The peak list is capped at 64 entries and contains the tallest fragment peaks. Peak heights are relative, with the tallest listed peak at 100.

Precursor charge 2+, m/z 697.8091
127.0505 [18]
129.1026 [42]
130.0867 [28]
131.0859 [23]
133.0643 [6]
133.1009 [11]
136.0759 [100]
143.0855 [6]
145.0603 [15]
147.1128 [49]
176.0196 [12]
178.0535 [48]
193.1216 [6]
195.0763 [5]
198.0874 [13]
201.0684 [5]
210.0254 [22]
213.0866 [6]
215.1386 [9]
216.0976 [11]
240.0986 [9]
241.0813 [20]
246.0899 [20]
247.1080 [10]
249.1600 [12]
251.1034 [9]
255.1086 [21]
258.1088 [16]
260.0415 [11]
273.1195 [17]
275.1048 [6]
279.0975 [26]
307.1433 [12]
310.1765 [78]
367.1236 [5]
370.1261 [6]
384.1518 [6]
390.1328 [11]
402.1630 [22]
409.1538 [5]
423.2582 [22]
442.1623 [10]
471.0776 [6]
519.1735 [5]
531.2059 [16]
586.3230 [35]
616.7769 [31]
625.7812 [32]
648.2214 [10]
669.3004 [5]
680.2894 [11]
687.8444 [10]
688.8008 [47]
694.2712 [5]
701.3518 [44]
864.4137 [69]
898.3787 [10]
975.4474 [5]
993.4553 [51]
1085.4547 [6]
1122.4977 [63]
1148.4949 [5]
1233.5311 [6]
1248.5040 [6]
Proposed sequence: GSQEEYDYLYK
Match confidence: 99%
Next best: none found
Mods: none
Formula: C63H87N13O23
Mass error: -0.1 ppm
Share of listed intensity explained: 74%
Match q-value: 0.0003
Protein's organism: Dictyostelium discoideum
Precursor neutral mass: 1393.604 Da
Order taken from the database: none
Fragment matches: b(2)-H2O (127.0505); y(1)-H2O (129.1026); y(1)-NH3 (130.0867); immonium Y (136.0759); b(2) (145.0603); y(1) (147.1128); internal SQ-H2O (198.0874); internal SQ (216.0976); internal QE-H2O (240.0986); internal YD-CO (251.1034); b(3)-H2O (255.1086); internal QE (258.1088); b(3) (273.1195); internal YD (279.0975); y(2) (310.1765); b(4)-H2O (384.1518); b(4) (402.1630); y(3) (423.2582); internal YDY (442.1623); b(5) (531.2059); y(4) (586.3230); y(9)-H2O^2 (616.7769); y(9)^2 (625.7812); y(10)^2 (669.3004); precursor-H2O^2 (688.8008); b(6) (694.2712); y(5) (701.3518); y(6) (864.4137); y(7)-H2O (975.4474); y(7) (993.4553); b(9) (1085.4547); y(8) (1122.4977); y(9)-NH3 (1233.5311); b(10) (1248.5040)

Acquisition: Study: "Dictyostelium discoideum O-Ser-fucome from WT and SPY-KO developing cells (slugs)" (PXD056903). Species: Dictyostelium discoideum. The sample: strain: AX3; genotype: wild type; treatment: immunoprecipitation with anti-O-Ser-fucose antibody; extract: anti-FOS immunoprecipitate. The proteins were cleaved with trypsin. MS2 spectra: HCD, acquired on Q Exactive Plus.